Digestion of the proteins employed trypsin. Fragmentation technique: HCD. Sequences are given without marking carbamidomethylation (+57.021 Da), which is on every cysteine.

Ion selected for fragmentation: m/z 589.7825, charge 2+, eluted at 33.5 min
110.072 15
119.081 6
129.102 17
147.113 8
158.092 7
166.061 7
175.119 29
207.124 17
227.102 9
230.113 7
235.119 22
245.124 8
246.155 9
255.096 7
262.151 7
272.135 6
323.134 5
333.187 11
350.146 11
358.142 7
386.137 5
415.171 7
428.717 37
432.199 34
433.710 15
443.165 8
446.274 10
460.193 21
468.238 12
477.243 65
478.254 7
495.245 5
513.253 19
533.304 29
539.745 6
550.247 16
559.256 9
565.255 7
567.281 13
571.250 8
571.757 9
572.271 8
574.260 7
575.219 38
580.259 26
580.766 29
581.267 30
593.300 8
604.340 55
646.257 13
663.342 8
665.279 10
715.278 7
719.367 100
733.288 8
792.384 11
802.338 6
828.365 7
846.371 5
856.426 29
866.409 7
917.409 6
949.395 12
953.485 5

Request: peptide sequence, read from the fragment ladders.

From precursor m/z 589.7825 and charge 2+, the neutral mass comes to 1177.550 Da.

y ladder as read from the C-terminus, with water plus a proton (19.018) as the base:
y1 175.119: +156.101 = R
y2 262.151: +87.032 = S
y3 333.187: +71.036 = A
y4 446.274: +113.087 = L/I
y5 533.304: +87.030 = S
y6 604.340: +71.036 = A
y7 719.367: +115.027 = D
y8 856.426: +137.059 = H
y9 953.485: +97.059 = P
Subtracting the last y ion from MH+: 225.07 = a gap, left open

b series read N-terminus first; origin at a proton (1.007):
b(n) 323.134: +322.127 = a gap, left open
b(n) 460.193: +137.059 = H
b(n) 575.219: +115.026 = D
b(n) 646.257: +71.038 = A
b(n) 733.288: +87.031 = S
b(n) 846.371: +113.083 = L/I
b(n) 917.409: +71.038 = A
Remaining mass between the last b ion and MH+ - H2O: 243.14 = maybe D + K, or R + S; order not shown

From these steps alone: [gap 225.07]PHDASLASR. Each L may be isoleucine.

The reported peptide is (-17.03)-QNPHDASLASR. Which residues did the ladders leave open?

225.07: (-17.03)-QN, 225.075 by calculation
Peptide mass: 1177.548 Da (calculated).

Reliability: near certain
Ions assigned: 719.367 y7, 477.243 y9++, 604.340 y6, 575.219 b5, 428.717 y8++, 432.199 a4, 581.267 parent-NH3++, 175.119 y1, 856.426 y8, 533.304 y5, 235.119 internal PH, 460.193 b4, 207.124 internal PH-CO, 110.072 H immonium, 646.257 b6, 468.238 y9-H2O++, 333.187 y3, 350.146 internal PHD, 446.274 y4, 443.165 b4-NH3, 733.288 b7, 245.124 y2-NH3, 262.151 y2, 158.092 y1-NH3, 358.142 b7-H2O++, 828.365 b8-H2O, 715.278 b7-H2O, 917.409 b9, 323.134 b3, 846.371 b8, 953.485 y9